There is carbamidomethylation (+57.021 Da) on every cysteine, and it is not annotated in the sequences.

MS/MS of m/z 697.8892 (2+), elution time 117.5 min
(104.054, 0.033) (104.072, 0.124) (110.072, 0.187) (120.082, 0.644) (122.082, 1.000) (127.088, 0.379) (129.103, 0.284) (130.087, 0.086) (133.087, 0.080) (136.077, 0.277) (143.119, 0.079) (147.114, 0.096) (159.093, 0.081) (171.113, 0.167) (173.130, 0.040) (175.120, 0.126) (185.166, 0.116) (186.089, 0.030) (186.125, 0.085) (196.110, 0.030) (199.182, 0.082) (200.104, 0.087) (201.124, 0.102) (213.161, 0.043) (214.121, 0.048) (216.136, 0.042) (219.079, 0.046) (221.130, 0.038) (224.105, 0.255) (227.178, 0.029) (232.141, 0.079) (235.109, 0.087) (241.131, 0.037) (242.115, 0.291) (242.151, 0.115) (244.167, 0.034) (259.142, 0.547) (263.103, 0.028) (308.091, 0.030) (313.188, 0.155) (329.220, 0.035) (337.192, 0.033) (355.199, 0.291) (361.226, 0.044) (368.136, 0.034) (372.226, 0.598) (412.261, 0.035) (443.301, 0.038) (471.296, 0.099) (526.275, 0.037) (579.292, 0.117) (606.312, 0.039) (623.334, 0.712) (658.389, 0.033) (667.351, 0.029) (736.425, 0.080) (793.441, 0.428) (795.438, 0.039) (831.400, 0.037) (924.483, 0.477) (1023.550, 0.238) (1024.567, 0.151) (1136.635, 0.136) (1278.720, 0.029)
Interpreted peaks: y1 +R = 175.120, y2 +G = 232.141, y4 +FF = 526.275, y5 +P = 623.334, y6 +I = 736.425, y7 +G = 793.441, y8 +M = 924.483, y9 +V = 1023.550, y10 +L = 1136.635, b2 +SK[+43.0058] = 259.142, b3 +L = 372.226, b4 +V = 471.296, y5-NH3 = 606.312, b2-H2O = 241.131, b2-NH3 = 242.115, b3-NH3 = 355.199, a4 = 443.301, GI-CO internal = 143.119, GI internal = 171.113, LV-CO internal = 185.166, LV internal = 213.161, imm M = 104.054, imm F = 120.082
Possible sequences:
  SK[+43.0058]LVMGIPFFGR - 80%
  [+43.0058]-SKLVMGIPFFGR - 5%
Same sequence; the site is what is uncertain.
Species: Ixodes scapularis; Observed mass: 1393.764 Da

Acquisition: The study covers Ixodes scapularis and Oryctolagus cuniculus. The study identifies proteins forming the inner core layer of Ixodes scapularis attachment cement, aiming to find targets whose disruption would prevent tick feeding. Cement was isolated by laser-capture microdissection from cryosections of rabbit skin biopsies at sites where adult female ticks had been attached for 6 h or 24 h, and proteins were identified by LC-MS/MS, with unfed tick mouthparts used for comparison. Laser-captured cement from skin cryosections extracted in urea buffer, reduced (TCEP), alkylated (iodoacetamide), trypsin-digested in solution; nanoflow reversed-phase C18 LC-MS/MS on Easy NanoLC II with Q Exactive, searched against tick and rabbit proteins. Conditions of this sample: extract: urea protein extract, trypsin digest. The protease here was trypsin. Instrument of acquisition: Q Exactive HF.